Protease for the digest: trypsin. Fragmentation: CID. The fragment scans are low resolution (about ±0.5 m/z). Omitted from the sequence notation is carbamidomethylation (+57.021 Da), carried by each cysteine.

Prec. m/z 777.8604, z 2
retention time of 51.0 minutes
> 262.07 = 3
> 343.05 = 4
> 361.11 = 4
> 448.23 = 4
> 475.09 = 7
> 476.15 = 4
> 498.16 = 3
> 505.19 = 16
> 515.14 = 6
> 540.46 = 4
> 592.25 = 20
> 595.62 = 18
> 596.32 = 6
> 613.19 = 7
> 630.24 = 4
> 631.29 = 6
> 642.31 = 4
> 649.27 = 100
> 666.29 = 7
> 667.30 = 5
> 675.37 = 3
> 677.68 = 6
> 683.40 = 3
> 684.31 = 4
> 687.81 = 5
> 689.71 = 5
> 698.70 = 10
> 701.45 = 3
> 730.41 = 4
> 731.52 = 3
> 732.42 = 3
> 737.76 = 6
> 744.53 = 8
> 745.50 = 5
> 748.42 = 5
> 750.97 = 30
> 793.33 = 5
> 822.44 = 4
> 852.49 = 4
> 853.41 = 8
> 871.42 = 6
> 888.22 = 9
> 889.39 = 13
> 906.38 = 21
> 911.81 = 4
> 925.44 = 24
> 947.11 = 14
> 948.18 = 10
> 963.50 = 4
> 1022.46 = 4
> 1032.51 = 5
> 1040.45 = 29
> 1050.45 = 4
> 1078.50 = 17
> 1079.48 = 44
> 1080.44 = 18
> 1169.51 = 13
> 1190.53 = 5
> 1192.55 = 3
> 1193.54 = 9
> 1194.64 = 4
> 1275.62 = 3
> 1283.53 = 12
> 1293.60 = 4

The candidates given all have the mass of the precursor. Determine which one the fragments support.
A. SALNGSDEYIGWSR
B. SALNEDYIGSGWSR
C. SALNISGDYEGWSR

Select B (SALNEDYIGSGWSR).

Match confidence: 99%
Marked peaks: [(262.07, "y2"), (448.23, "y3"), (498.16, "b5-17"), (505.19, "y4"), (515.14, "b5"), (592.25, "y5"), (613.19, "b6-17"), (630.24, "b6"), (631.29, "y6-18"), (642.31, "y11(2+)"), (649.27, "y6"), (698.70, "y12(2+)"), (793.33, "b7"), (889.39, "b8-17"), (906.38, "b8"), (925.44, "y8"), (963.50, "b9"), (1032.51, "b10-18"), (1040.45, "y9"), (1050.45, "b10"), (1079.48, "a11"), (1169.51, "y10"), (1275.62, "b12-18"), (1283.53, "y11"), (1293.60, "b12")]